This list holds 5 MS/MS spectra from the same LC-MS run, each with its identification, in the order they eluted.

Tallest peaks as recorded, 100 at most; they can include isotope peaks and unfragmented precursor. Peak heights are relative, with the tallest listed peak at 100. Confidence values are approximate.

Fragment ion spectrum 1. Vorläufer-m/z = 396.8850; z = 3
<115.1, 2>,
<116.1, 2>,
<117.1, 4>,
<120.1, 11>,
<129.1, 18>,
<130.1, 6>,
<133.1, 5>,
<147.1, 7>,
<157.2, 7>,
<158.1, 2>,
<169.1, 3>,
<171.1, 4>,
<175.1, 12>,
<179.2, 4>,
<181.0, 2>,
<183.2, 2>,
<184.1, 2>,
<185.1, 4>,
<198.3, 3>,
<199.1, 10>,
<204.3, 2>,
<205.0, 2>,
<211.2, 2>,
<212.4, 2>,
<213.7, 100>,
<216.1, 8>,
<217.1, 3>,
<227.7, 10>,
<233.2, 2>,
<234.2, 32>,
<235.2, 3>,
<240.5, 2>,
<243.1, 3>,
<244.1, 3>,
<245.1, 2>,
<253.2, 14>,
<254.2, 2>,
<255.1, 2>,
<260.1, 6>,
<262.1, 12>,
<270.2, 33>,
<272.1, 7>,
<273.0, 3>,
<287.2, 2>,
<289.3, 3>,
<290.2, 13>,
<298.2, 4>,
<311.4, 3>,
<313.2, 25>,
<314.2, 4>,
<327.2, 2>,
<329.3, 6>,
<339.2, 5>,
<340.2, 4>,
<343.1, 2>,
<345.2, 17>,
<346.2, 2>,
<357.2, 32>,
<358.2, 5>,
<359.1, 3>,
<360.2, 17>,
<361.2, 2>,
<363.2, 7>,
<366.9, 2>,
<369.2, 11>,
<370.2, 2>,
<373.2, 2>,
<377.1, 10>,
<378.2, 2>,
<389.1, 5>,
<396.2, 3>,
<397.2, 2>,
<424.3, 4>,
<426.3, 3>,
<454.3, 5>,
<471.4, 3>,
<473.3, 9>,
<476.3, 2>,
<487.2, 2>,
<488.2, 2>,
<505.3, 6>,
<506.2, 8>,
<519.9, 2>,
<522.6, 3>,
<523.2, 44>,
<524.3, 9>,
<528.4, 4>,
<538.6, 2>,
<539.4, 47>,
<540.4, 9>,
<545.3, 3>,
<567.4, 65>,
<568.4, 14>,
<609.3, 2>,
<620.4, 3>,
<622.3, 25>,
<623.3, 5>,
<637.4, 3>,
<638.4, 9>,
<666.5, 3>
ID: IRSPLVC(cam)ESK
ID confidence: very high
Other contenders: none
Molecular formula: C50H89N15O16S; Residues the ladder does not order: I1-R2
Peak labels: 147.1 (y(1)); 234.2 (y(2)); 363.2 (y(3)); 523.2 (y(4)); 262.1 (y(4)++); 622.3 (y(5)); 270.2 (b(2)); 357.2 (b(3)); 454.3 (b(4)); 227.7 (b(4)++); 567.4 (b(5)); 666.5 (b(6)); 129.1 (y(1)-H2O); 216.1 (y(2)-H2O); 345.2 (y(3)-H2O); 505.3 (y(4)-H2O); 253.2 (b(2)-NH3); 339.2 (b(3)-H2O); 329.3 (a(3)); 358.2 (b(3) 13C); 524.3 (y(4) 13C); 568.4 (b(5) 13C); 623.3 (y(5) 13C)

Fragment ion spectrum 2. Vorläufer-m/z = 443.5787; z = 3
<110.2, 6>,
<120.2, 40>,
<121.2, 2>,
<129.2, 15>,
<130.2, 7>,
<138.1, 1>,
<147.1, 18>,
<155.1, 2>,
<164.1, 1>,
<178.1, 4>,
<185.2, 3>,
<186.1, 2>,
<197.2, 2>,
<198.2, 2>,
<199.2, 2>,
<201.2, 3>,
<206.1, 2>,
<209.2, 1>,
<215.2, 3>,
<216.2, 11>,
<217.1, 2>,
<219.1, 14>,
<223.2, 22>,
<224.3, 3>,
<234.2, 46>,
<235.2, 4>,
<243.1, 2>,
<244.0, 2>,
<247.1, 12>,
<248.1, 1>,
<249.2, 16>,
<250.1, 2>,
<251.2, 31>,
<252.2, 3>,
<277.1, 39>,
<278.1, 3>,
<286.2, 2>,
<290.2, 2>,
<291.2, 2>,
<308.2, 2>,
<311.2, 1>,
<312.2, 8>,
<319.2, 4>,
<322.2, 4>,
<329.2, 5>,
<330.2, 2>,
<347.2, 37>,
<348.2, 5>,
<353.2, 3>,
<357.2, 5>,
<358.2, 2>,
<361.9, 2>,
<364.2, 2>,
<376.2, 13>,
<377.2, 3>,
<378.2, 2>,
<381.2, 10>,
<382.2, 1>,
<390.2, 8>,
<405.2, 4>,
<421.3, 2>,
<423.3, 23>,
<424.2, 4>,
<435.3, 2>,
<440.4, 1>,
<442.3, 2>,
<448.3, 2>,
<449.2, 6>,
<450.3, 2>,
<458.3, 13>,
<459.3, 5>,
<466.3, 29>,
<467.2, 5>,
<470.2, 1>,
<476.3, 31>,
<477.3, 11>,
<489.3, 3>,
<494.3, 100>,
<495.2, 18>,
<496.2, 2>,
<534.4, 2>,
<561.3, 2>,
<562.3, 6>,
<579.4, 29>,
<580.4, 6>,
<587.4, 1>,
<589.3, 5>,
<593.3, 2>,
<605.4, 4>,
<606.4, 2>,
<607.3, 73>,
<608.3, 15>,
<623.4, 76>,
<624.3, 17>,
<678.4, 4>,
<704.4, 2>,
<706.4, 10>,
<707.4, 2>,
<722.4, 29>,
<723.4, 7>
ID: HIGDALVFELSK
ID confidence: very high
Other contenders: none
Molecular formula: C61H97N15O18; Residues the ladder does not order: H1-I2, G3-D4
Peak labels: 147.1 (y(1)); 234.2 (y(2)); 347.2 (y(3)); 476.3 (y(4)); 623.4 (y(5)); 722.4 (y(6)); 251.2 (b(2)); 423.3 (b(4)); 494.3 (b(5)); 607.3 (b(6)); 706.4 (b(7)); 129.2 (y(1)-H2O); 216.2 (y(2)-H2O); 329.2 (y(3)-H2O); 458.3 (y(4)-H2O); 605.4 (y(5)-H2O); 290.2 (b(3)-H2O); 405.2 (b(4)-H2O); 589.3 (b(6)-H2O); 223.2 (a(2)); 466.3 (a(5)); 120.2 (Imm-F); 424.2 (b(4) 13C); 477.3 (y(4) 13C); 495.2 (b(5) 13C); 606.4 (y(5)-H2O 13C); 608.3 (b(6) 13C); 624.3 (y(5) 13C); 707.4 (b(7) 13C); 723.4 (y(6) 13C)

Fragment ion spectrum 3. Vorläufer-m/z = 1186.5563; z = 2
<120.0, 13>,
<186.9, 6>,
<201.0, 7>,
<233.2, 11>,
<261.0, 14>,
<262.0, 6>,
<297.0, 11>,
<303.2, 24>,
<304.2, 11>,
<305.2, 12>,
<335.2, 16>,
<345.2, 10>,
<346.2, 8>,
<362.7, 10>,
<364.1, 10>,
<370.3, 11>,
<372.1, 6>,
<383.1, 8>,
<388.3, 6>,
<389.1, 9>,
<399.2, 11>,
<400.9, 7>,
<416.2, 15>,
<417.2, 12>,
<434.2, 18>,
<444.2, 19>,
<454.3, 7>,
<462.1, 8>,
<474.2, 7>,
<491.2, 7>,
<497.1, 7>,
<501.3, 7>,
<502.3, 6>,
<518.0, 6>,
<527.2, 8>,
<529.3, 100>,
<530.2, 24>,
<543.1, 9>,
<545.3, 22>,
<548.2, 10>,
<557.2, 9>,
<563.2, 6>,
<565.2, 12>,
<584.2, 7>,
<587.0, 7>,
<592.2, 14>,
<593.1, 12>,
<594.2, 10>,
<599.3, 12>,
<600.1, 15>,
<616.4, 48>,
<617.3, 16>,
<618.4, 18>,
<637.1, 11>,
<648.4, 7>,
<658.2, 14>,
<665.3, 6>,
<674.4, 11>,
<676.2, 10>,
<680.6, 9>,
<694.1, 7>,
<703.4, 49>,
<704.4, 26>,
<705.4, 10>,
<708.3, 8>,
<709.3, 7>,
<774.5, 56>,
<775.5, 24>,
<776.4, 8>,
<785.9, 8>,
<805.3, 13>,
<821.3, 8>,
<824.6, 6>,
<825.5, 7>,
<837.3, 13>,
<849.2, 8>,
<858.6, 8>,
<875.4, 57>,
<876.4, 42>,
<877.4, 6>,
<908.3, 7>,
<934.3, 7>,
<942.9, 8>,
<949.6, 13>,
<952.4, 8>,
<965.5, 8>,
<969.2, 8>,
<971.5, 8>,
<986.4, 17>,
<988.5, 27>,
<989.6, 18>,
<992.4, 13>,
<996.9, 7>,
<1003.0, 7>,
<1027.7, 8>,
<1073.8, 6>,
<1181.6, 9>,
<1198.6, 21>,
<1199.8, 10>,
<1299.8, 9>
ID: MEAGGFTEYSTPILTASSPEGAR
ID confidence: very high
Other contenders: none
Molecular formula: C102H158N26O37S; Residues the ladder does not order: M1-E2, A3-G4, G5-Y9, P12-I13, P19-E20, G21-R23
Peak labels: 303.2 (y(3)); 529.3 (y(5)); 616.4 (y(6)); 703.4 (y(7)); 774.5 (y(8)); 875.4 (y(9)); 988.5 (y(10)); 1198.6 (y(12)); 600.1 (y(12)++); 1299.8 (y(13)); 992.4 (y(19)++); 261.0 (b(2)); 389.1 (b(4)); 986.4 (b(9)); 599.3 (y(6)-NH3); 971.5 (y(10)-NH3); 1181.6 (y(12)-NH3); 676.2 (b(7)-H2O); 805.3 (b(8)-H2O); 233.2 (a(2)); 565.2 (a(6)); 120.0 (Imm-F); 530.2 (y(5) 13C); 617.3 (y(6) 13C); 704.4 (y(7) 13C); 989.6 (y(10) 13C); 1199.8 (y(12) 13C)

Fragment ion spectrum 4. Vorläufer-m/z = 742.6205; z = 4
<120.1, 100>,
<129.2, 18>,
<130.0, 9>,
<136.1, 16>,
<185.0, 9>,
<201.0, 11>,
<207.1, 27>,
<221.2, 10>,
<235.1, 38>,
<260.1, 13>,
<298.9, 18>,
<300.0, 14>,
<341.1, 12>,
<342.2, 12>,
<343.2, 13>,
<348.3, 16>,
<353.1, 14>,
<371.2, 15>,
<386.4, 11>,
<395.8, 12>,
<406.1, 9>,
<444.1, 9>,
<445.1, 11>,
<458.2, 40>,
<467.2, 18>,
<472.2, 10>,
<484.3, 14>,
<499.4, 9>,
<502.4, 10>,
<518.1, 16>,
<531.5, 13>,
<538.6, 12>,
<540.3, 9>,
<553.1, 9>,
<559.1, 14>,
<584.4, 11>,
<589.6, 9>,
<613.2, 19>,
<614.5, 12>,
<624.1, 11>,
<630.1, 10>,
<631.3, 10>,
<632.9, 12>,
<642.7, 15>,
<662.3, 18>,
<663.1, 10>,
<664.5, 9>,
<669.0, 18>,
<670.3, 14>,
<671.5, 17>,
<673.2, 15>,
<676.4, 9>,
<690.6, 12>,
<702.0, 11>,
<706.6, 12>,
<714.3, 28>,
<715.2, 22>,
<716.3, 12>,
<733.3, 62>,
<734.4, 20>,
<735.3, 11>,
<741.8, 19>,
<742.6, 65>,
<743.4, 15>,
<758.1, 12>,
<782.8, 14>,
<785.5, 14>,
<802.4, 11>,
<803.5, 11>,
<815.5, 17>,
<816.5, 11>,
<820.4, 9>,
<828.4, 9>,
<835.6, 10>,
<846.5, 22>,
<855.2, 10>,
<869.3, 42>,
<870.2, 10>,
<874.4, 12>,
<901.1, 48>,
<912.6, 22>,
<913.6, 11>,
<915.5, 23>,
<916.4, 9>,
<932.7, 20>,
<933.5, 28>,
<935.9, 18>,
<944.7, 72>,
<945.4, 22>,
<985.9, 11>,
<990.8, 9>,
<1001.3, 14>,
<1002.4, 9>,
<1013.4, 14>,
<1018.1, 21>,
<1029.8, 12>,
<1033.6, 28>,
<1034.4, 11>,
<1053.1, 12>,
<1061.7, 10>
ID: SM(ox)LKDAALSFSGNM(ox)AALGHTFAPDEILK
ID confidence: very high
Other contenders: none
Molecular formula: C130H207N33O42S2; Residues the ladder does not order: S1-M2, L3-A6, G12-N13, M14-H19, T20-F21, A22-D24, E25-I26, L27-K28
Peak labels: 260.1 (y(2)); 502.4 (y(4)); 785.5 (y(7)); 1033.6 (y(9)); 815.5 (y(15)++); 901.1 (y(17)++); 944.7 (y(18)++); 1018.1 (y(19)++); 1061.7 (y(20)++); 235.1 (b(2)); 662.3 (b(6)); 733.3 (b(7)); 846.5 (b(8)); 933.5 (b(9)); 584.4 (b(11)++); 129.2 (y(1)-H2O); 484.3 (y(4)-H2O); 458.2 (b(4)-H2O); 207.1 (a(2)); 915.5 (b(9)-H2O or y(8)-NH3); 120.1 (Imm-F); 734.4 (b(7) 13C); 1034.4 (y(9) 13C)

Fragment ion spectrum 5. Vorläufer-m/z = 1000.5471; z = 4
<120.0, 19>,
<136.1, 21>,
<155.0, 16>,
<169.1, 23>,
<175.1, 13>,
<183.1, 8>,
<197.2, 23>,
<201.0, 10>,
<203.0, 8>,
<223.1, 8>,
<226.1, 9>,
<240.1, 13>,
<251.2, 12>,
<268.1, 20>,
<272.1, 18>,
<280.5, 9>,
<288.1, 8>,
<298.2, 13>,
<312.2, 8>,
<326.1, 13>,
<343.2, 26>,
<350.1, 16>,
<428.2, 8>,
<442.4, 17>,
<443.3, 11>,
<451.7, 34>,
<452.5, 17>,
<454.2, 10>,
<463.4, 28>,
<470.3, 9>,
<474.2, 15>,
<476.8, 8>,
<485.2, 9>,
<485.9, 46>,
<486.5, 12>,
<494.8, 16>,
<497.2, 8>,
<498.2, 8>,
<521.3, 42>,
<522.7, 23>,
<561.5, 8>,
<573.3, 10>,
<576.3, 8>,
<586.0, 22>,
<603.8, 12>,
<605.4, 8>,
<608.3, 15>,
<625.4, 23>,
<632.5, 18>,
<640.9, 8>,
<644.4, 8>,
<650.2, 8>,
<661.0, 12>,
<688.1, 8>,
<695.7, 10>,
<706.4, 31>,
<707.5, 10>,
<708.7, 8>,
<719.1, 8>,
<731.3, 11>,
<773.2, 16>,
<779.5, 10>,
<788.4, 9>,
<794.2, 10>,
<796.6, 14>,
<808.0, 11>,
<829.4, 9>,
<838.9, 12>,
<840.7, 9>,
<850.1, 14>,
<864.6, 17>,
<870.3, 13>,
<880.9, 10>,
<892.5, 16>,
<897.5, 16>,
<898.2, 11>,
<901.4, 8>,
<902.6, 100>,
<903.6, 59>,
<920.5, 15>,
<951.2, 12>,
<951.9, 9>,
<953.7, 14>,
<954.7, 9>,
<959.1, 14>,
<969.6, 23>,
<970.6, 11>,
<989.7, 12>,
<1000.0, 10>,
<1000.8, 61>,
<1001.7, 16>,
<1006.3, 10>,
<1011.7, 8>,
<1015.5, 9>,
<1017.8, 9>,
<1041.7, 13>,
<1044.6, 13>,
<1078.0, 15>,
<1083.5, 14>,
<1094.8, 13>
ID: HIVLPLDLSAFGGSALTADIDVPKDGVQPGIPVTYVPAR
ID confidence: very high
Other contenders: none
Molecular formula: C183H292N46O54; Residues the ladder does not order: H1-I2, V3-L4, P5-G12, S14-L16, T17-I31, P32-V33, P37-A38
Peak labels: 175.1 (y(1)); 343.2 (y(3)); 442.4 (y(4)); 605.4 (y(5)); 706.4 (y(6)); 902.6 (y(8)); 251.2 (b(2)); 463.4 (b(4)); 632.5 (b(12)++); 661.0 (b(13)++); 796.6 (b(16)++); 1041.7 (b(10)-H2O); 223.1 (a(2)); 451.7 (y(8)++ or b(8)++); 120.0 (Imm-F); 136.1 (Imm-Y); 707.5 (y(6) 13C); 903.6 (y(8) 13C)

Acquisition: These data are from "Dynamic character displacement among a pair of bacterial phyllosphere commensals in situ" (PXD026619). The study covers Rhizobium sp. Leaf68 and Sphingomonas sp. Leaf257. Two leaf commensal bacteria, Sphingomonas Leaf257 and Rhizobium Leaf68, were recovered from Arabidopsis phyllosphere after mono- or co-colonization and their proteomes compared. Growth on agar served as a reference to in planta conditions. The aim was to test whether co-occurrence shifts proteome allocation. Protease for the digest: trypsin. The instrument was Orbitrap Fusion, and the fragmentation method was HCD. Expect fragment mass errors of up to 0.5 m/z.